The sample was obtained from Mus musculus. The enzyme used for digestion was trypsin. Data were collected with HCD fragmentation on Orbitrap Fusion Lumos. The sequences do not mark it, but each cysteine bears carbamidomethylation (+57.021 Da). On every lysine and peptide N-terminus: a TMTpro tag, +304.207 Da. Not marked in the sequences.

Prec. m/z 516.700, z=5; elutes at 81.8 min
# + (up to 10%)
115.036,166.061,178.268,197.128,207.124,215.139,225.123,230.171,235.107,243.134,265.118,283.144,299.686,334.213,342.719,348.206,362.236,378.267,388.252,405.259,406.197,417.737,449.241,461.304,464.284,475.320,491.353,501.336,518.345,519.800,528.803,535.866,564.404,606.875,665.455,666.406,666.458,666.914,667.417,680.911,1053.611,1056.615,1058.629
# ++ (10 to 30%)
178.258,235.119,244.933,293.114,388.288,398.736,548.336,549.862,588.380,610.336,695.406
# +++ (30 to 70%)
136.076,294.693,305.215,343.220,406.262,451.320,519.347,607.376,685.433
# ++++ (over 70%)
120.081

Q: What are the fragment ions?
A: 120.08 immonium F, 136.08 immonium Y, 207.12 internal-PH-CO, 215.14 internal-EL-CO, 225.12 internal-EL-H2O, 235.12 internal-PH, 243.13 internal-EL, 265.12 internal-YE-CO, 293.11 internal-YE, 294.69 y2^2+, 305.22 cleaved tag, 343.22 y3^2+, 378.27 a1, 398.74 y4-H2O^2+, 406.20 internal-YEL, 406.26 b1, 451.32 y1, 464.28 y5^2+, 491.35 a2, 501.34 b2-H2O, 519.35 b2, 519.80 y6-H2O^2+, 528.80 y6^2+, 548.34 internal-KD, 549.86 b4^2+, 588.38 y2, 607.38 b5^2+, 610.34 y7^2+, 667.42 y3-H2O, 680.91 b6^2+, 685.43 y3, 695.41 internal-FKD

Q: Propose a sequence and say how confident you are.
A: TIFKDFYELEPHK (secure)

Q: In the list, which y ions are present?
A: y1, y2, y3, y5, y6 and y7.